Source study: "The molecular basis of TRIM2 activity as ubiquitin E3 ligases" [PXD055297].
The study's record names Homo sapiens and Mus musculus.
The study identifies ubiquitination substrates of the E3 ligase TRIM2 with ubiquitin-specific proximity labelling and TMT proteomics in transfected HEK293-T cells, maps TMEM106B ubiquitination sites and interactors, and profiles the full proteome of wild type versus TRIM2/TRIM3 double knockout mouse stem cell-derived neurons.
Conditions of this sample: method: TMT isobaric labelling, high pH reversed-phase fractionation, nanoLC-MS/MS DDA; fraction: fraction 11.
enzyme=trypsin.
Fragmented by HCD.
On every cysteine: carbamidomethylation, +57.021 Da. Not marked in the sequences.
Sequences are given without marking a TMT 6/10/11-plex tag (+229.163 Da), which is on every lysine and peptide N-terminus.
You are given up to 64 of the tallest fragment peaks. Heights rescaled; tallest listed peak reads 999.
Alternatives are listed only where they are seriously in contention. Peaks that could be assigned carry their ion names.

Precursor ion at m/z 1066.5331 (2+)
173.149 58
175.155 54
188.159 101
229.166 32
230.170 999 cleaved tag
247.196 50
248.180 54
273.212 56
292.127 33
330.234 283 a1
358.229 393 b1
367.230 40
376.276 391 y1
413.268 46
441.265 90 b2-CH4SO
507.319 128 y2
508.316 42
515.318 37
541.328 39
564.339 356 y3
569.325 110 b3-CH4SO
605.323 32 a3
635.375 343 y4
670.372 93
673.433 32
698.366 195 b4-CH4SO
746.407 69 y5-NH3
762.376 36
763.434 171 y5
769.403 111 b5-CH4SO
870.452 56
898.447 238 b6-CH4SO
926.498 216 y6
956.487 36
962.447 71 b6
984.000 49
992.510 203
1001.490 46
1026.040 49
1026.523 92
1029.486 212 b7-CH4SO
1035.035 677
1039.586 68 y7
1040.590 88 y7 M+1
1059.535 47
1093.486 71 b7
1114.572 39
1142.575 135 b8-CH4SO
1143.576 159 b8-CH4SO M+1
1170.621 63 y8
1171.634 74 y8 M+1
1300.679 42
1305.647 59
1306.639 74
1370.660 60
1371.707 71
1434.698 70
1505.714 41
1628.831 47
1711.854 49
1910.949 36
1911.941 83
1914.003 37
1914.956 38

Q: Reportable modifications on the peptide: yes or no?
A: Yes, it carries oxidation on M2.

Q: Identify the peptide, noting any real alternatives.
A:
* QM[Oxidation]QEAEMIYQAGMK, probability 0.99

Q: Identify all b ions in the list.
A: b1, b6 and b7.

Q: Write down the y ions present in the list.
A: y1, y2, y3, y4, y5, y6, y7 and y8.

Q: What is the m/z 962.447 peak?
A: Identity of m/z 962.447: b6 - the first 6 residues (QMQEAE), charge 1+.